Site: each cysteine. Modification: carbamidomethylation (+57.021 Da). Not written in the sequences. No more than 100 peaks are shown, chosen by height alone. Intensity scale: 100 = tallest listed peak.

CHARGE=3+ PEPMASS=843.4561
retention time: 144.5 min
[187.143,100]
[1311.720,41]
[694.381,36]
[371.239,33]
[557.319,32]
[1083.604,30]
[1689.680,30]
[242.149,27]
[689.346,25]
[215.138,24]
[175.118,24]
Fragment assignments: 175.118 is y1, 187.143 is a2, 215.138 is b2, 242.149 is internal LQ, 371.239 is y3, 557.319 is y4, 694.381 is y5, 1083.604 is y8, 1311.720 is y10
Possible identities:
1. TLQELQLDYLDLYLIHWPVR | good
Precursor mass error: -0.4 ppm
Matched intensity: 86%
Bonds covered: 7 of 19
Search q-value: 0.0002
From protein: NADP-dependent oxidoreductase domain-containing protein (LOC100792657, A0A0R0KKR3)
Residues: 99-118
Organism: Glycine max
Neutral mass: 2527.346 Da
Stretches of unproven order: T1-L2, Q3-L10, D11-L12, Y13-I15, P18-V19

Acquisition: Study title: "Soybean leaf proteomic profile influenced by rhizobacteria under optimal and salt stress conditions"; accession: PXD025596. In terms of species, the sample is from Glycine max. Sample conditions: material: leaf; setting: growth chamber, vermiculite; time: 28 days after planting. Digestion of the proteins employed trypsin. The mass spectrometer was Q Exactive HF.